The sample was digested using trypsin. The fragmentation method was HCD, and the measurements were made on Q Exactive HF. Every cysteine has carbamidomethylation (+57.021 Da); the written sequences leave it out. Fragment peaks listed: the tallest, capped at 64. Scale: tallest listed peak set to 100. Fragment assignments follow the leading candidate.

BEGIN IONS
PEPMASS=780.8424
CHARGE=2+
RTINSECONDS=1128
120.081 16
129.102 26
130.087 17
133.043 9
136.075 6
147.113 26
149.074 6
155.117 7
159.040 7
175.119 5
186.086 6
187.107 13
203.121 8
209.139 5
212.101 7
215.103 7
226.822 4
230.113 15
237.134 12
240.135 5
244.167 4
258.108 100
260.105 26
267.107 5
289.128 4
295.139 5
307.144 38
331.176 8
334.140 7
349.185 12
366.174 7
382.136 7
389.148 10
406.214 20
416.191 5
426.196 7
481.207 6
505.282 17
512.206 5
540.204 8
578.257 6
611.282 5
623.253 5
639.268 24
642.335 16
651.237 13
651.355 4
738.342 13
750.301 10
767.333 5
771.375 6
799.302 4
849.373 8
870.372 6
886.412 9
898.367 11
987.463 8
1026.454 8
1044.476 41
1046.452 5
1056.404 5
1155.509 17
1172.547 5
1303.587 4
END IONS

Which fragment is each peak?
* 147.11 = y1 +K
* 307.14 = y2 +C
* 406.21 = y3 +V
* 505.28 = y4 +V
* 642.34 = y5 +H
* 771.38 = y6 +E
* 886.41 = y7 +D
* 987.46 = y8 +T
* 1044.48 = y9 +G
* 1172.55 = y10 +Q
* 1303.59 = y11 +M
* 159.04 = b1 +[Carbamyl]-D
* 258.11 = b2 +V
* 389.15 = b3 +M
* 1056.40 = b9
* 129.10 = y1-H2O
* 130.09 = y1-NH3
* 1026.45 = y9-H2O
* 1155.51 = y10-NH3
* 578.26 = y10-NH3^2
* 230.11 = a2
* 186.09 = internal QG
* 209.14 = internal HV-CO
* 237.13 = internal HV
* 260.11 = internal MQ
* 267.11 = internal EH
* 366.17 = internal EHV
* 382.14 = internal DEH
* 481.21 = internal DEHV
* 133.04 = C(cam) immonium

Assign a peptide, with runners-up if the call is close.
[Carbamyl]-DVMQGTDEHVVCK [probable]

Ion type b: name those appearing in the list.
b1, b2, b3 and b9.

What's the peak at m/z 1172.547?
m/z 1172.547 is due to y10, that is, the last 10 residues (QGTDEHVVCK), charge 1+.

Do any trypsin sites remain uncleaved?
Count: 0.